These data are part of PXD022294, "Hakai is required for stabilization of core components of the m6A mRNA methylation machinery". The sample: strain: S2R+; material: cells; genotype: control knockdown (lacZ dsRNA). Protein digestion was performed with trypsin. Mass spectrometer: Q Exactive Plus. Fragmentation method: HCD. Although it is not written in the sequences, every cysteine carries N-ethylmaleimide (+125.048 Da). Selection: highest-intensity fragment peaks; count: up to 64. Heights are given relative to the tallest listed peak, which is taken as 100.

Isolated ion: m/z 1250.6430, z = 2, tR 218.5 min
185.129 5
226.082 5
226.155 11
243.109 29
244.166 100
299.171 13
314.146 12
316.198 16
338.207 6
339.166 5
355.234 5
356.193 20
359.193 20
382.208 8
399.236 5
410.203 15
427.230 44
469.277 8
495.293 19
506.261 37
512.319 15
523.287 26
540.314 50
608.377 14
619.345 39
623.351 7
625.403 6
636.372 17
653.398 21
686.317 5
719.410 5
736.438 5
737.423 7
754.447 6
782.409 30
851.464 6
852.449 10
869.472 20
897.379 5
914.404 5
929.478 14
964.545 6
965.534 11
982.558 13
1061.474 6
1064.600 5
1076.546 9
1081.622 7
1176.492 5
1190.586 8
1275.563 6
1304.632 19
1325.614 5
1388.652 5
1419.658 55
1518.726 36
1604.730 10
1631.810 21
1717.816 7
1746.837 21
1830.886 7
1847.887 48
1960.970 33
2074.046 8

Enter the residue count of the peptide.
A total of 21 residues.

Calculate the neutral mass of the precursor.
2499.271 Da = 2 × (m/z − 1.00728).

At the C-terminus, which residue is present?
Lysine, K.

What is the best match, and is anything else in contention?
LANQLLTDLVDNNFFYLFDPK
Probability: 99%

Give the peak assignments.
244.17 [y2], 1419.66 [y11], 540.31 [b5], 1847.89 [y15], 427.23 [b4], 619.35 [y5], 506.26 [y4], 1518.73 [y12], 1960.97 [y16], 782.41 [y6], 243.11 [internal NQ], 523.29 [b5-NH3], 653.40 [b6], 1746.84 [y14], 1631.81 [y13], 359.19 [y3], 356.19 [internal NQL], 869.47 [b8], 1304.63 [y10], 636.37 [b6-NH3], 512.32 [a5], 410.20 [b4-NH3], 929.48 [y7], 299.17 [b3], 982.56 [b9], 314.15 [internal ANQ], 226.16 [y2-H2O], 965.53 [b9-NH3], 852.45 [b8-NH3], 1076.55 [y8], 469.28 [internal NQLL], 1190.59 [y9], 2074.05 [y17], 737.42 [b7-NH3], 1081.62 [b10], 851.46 [b8-H2O], 754.45 [b7], 964.55 [b9-H2O], 625.40 [a6], 1064.60 [b10-NH3], 355.23 [internal QLL], 185.13 [b2], 399.24 [a4], 736.44 [b7-H2O]

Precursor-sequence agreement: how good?
The calculated m/z comes out at 1250.6416, for an error of +1.1 ppm.

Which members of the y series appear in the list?
y2, y3, y4, y5, y6, y7, y8, y9, y10, y11, y12, y13, y14, y15, y16 and y17.